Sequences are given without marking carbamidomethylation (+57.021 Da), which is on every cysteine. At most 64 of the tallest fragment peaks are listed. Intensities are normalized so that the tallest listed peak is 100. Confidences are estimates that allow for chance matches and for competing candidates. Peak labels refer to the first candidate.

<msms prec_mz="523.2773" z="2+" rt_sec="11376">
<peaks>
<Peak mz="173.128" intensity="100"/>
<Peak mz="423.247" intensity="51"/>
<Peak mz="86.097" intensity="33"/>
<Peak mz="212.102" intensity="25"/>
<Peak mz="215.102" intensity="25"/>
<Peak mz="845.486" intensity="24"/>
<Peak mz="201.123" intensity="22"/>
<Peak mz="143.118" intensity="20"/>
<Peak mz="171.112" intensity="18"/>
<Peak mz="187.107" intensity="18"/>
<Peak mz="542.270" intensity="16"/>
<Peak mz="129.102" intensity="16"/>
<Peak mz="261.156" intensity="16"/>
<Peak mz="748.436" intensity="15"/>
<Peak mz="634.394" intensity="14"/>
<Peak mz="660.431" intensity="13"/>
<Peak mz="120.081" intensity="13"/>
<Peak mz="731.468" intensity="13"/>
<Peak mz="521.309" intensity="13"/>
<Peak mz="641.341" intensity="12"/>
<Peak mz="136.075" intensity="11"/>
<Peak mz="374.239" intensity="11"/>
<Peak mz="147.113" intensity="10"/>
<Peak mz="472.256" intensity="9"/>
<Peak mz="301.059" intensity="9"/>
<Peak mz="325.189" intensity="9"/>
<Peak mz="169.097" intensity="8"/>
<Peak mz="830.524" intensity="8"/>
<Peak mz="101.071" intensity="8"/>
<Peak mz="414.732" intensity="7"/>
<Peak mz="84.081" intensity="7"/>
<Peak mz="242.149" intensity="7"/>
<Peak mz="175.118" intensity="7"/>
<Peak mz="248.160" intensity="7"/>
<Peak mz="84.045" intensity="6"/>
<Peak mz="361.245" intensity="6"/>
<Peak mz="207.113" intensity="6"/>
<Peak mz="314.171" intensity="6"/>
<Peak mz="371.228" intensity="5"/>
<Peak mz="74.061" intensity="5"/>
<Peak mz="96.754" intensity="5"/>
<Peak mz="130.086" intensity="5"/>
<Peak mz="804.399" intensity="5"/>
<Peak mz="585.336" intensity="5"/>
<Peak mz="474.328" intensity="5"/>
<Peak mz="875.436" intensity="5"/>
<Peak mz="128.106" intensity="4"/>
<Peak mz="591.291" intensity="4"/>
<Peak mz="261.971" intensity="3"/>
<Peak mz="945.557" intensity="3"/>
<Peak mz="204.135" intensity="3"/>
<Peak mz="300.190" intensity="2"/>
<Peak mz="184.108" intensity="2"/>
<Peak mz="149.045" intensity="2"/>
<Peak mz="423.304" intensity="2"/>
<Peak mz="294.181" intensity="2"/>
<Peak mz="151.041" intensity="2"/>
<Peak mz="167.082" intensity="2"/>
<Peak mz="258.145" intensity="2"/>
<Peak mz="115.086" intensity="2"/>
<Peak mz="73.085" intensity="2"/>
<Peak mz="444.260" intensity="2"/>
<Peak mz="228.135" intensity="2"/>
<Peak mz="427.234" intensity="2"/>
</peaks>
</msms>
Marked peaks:
ion	m/z
y1	175.118
y4	542.270
y5	641.341
y6	804.399
y7	875.436
b2	171.112
b3	242.149
a2	143.118
L/I immonium	86.097
F immonium	120.081
Y immonium	136.075
Proposed peptides:
#1 GLAYVGFYR (prob. 0.99)
Molecular formula: C51H72N12O12; Calculated monoisotopic mass: 1044.5393 Da; Intensity explained: 21%; Bonds covered: 5 of 8; Protein: VPS10 domain-containing protein (TRIADDRAFT_58583, B3S339); Measured neutral mass: 1044.540 Da; Order not shown by the fragments: G1-L2, G6-Y8
Likely interfering peptide: VDVASVIITK, charge 2, m/z 522.82; its peaks: y1 147.113, b2 215.102, y2 248.160, b3 314.171, y3 361.245, y4 474.328, y6 660.431, y7 731.468, y9 945.557

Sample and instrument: Species sampled: Trichoplax sp. H2. The sample: material: whole animals. Peptides were produced with trypsin as the protease. Fragment spectra were generated by HCD and measured on Q Exactive.